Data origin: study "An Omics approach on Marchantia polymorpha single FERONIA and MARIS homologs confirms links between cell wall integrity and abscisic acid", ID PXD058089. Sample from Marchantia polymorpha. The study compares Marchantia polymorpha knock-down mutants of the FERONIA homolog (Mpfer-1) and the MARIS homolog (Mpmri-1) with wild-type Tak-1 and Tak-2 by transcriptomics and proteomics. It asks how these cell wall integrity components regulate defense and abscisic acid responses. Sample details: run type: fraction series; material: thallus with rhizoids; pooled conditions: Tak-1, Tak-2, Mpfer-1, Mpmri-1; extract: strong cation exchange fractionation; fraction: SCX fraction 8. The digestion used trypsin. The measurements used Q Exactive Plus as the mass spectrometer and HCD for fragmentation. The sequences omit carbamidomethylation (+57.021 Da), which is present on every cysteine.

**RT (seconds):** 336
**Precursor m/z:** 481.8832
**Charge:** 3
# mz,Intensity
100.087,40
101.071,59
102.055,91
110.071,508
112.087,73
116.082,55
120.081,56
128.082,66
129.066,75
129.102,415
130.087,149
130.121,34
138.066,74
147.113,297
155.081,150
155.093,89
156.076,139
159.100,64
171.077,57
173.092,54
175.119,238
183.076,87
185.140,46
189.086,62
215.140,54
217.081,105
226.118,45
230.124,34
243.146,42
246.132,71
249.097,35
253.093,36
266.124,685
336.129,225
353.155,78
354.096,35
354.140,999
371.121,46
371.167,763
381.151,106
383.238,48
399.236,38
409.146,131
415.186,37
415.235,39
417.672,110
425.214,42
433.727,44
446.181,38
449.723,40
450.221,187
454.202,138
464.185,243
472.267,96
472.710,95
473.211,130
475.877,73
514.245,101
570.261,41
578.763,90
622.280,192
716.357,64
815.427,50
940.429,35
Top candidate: EASEEEREHAEK, probable
Theoretical neutral mass: 1442.6274 Da
Share of listed intensity explained: 26%
Protein's organism: Marchantia polymorpha
Measured neutral mass: 1442.628 Da
Residues the ladder does not order: E1-A2, E6-E11
Marked peaks:
110.07  Imm-H
129.10  y1-H2O
147.11  y1
622.28  y10^2
130.09  y1-NH3
514.25  y8^2
102.06  a1
578.76  y9^2
183.08  b2-H2O
475.88  p-H2O^3
112.09  Imm-R-NH3
173.09  a2
449.72  y7^2
415.19  y10^3